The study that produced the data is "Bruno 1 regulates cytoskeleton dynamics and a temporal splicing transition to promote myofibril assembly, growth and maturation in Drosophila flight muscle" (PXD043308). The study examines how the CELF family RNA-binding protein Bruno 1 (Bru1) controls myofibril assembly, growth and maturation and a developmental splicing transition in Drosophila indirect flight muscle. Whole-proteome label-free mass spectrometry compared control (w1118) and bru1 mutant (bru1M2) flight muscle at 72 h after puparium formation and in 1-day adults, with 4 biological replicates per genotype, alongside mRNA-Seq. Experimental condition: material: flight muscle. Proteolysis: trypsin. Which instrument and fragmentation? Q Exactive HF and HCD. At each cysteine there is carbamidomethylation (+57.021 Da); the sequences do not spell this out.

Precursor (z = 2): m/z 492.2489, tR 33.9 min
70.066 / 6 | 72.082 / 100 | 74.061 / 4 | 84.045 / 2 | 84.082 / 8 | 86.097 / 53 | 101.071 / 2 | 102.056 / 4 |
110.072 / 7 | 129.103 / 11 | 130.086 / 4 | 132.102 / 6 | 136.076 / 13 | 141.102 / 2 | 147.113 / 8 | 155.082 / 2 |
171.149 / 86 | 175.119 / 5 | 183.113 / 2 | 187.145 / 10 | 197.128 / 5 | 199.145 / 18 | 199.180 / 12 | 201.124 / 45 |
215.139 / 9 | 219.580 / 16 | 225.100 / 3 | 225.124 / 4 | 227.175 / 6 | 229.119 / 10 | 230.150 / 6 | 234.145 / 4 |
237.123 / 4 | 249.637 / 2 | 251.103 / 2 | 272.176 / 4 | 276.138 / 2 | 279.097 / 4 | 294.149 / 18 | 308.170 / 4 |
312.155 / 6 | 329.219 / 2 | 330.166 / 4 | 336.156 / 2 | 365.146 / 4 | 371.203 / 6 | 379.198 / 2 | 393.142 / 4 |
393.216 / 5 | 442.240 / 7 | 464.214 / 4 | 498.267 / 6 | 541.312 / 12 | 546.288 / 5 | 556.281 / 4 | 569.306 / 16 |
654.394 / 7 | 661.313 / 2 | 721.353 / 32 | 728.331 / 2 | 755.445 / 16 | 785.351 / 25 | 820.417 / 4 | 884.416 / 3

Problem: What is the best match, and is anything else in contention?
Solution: VVGGDYVM[Oxidation]K
ID confidence: 0.99

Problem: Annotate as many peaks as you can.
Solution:
72.082 immonium V
84.082 immonium K-NH3
129.103 y1-H2O+
130.086 y1-NH3+
136.076 immonium Y
147.113 y1+
171.149 a2+
199.145 b2+
230.150 y2-CH4SO+
251.103 internal DY-CO
276.138 y2-H2O+
279.097 internal DY
294.149 y2+
329.219 y3-CH4SO+
336.156 y5++
393.142 internal GGDY
393.216 y3+
556.281 y4+
721.353 y7-CH4SO+
728.331 y6+
785.351 y7+
820.417 y8-CH4SO+
884.416 y8+
Apparently also in the isolation window: DITLVAHSK (2+), giving b2+ 229.119, y2+ 234.145, b3+ 330.166, y3+ 371.203, y4+ 442.240, y5+ 541.312, y6+ 654.394, y7+ 755.445